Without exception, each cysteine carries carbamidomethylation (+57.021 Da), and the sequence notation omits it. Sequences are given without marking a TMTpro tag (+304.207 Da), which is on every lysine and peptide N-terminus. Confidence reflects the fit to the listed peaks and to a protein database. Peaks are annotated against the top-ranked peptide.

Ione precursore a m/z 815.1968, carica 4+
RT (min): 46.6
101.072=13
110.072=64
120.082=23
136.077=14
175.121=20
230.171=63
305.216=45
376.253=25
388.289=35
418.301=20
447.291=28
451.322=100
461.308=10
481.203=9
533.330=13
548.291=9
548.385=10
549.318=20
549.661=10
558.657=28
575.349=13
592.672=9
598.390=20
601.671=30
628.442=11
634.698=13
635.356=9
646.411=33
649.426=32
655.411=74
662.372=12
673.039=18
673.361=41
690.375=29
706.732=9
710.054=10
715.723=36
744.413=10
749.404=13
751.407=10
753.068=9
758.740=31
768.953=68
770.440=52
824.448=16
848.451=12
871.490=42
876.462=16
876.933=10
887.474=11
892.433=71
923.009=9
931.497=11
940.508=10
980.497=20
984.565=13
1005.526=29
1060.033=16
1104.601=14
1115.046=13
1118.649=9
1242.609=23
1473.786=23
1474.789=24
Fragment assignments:
101.072,Q immonium
110.072,H immonium
120.082,F immonium
305.216,intact tag
376.253,b(1)
447.291,b(2)
451.322,y(1)
481.203,int. HEVD
558.657,b(10)+++
575.349,b(3)
598.390,y(2)
601.671,b(11)+++
634.698,b(12)+++
655.411,y(3)
673.039,b(13)+++
673.361,b(4)-NH3
690.375,b(4)
715.723,b(14)+++
758.740,b(15)+++
768.953,b(9)++
770.440,y(4)
871.490,y(5)
887.474,b(19)+++
892.433,b(6)
984.565,y(6)
1005.526,b(7)
1104.601,b(8)
Match: AAQDSDLVKHEVDQELTDGFK
Reliability: very strong
Formula: C124[13C]21H232N30[15N]6O47 | Calculated monoisotopic mass: 3256.7397 Da | Protein: Torsin-1A-interacting protein 1 (Tor1aip1, Q921T2) | Location: 462-482 | Measured neutral mass: 3256.758 Da

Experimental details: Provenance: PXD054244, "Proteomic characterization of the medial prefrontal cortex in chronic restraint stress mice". Taxon: Mus musculus. Digestion: trypsin. The experiment used Orbitrap Fusion Lumos as its mass spectrometer.